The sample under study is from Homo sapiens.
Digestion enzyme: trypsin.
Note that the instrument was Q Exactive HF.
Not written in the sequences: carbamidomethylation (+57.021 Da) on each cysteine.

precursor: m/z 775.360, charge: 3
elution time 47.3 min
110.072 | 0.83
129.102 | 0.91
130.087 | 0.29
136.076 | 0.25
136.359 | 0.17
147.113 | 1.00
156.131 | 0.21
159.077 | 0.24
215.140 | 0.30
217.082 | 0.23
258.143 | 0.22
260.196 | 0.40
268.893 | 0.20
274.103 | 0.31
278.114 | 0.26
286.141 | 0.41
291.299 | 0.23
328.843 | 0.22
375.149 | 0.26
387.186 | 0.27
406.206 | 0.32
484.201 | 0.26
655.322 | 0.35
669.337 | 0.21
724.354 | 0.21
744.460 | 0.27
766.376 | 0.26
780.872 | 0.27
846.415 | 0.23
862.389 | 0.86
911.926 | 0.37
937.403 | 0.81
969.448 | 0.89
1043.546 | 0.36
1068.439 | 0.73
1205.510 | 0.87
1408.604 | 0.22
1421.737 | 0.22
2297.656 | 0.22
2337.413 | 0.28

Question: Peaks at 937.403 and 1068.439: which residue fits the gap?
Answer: Between the peaks lies a gap of 131.036, matching methionine (M), for which the residue mass is 131.040.

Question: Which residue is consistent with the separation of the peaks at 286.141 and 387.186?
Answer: Gap of 101.045 observed, consistent with residue mass 101.048 for threonine (T).

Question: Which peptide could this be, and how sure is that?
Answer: DGLTDVYNKIHMGSCAENTAK, very high

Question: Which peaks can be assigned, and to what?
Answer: 147.113 = y1, 129.102 = y1-H2O, 969.448 = y17 2+, 1205.510 = y11, 862.389 = y15 2+, 110.072 = imm(H), 937.403 = y9, 1068.439 = y10, 286.141 = b3, 911.926 = y16 2+, 406.206 = YNK internal, 215.140 = LT internal, 130.087 = y1-NH3, 780.872 = y14 2+, 387.186 = b4, 278.114 = YN internal, 484.201 = b5-H2O, 766.376 = b14 2+, 136.076 = imm(Y), 217.082 = TD internal, 258.143 = a3

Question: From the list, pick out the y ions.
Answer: y1, y9, y10, y11, y14, y15, y16 and y17.

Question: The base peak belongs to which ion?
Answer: Ion y1 is the peak at m/z 147.113: the last residue (K), charge 1+.

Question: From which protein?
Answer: Acetyl-CoA acetyltransferase, mitochondrial (ACAT1, P24752), residues 182 to 202.

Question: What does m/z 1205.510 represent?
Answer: The ion y11 accounts for m/z 1205.510: the last 11 residues (HMGSCAENTAK), charge 1+.